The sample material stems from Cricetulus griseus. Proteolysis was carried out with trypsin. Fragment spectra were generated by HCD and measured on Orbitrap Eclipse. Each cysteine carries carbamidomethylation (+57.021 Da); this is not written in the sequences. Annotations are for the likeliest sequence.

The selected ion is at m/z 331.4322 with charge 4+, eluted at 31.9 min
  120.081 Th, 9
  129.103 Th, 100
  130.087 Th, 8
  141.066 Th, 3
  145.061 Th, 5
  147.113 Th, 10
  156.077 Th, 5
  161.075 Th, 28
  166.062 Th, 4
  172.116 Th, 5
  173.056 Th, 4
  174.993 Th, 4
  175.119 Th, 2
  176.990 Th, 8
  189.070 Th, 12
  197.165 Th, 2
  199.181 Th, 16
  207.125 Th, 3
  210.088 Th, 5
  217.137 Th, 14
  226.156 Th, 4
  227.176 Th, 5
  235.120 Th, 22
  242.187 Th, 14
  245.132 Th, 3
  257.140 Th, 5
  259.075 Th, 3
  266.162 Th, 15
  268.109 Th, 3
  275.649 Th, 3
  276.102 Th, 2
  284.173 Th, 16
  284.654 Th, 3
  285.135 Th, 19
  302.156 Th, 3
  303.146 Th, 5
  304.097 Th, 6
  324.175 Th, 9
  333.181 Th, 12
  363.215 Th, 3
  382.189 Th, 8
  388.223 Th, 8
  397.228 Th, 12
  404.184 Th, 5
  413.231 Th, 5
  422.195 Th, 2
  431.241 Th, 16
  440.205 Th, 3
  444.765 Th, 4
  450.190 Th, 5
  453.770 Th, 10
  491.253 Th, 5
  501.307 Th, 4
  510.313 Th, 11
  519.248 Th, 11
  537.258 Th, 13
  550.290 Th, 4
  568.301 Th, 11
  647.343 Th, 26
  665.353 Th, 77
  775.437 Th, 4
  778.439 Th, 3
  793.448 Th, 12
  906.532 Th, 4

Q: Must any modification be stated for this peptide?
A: Yes. On the peptide: deamidation on N1.

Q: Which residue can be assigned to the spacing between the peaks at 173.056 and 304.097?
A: Delta = 131.041; match: methionine (M) (residue mass 131.040).

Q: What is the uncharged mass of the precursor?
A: 1321.700 Da, i.e. (m/z − 1.00728) × 4.

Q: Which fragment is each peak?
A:
120.081  Imm-F
129.103  y1-H2O
130.087  y1-NH3
145.061  a2
147.113  y1
173.056  b2
266.162  y2-H2O
276.102  a3
284.173  y2
284.654  y4++
302.156  internal-GMI
304.097  b3
333.181  y5++
363.215  internal-KPH
382.189  internal-PHF
397.228  y6++
413.231  y3-H2O
422.195  internal-HFH
431.241  y3
453.770  y7++
510.313  y8++
519.248  internal-PHFH
550.290  y4-H2O
568.301  y4
665.353  y5
793.448  y6
906.532  y7

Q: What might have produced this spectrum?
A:
* N[+0.9840]GMILKPHFHK, very high

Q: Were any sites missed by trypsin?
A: No site was missed.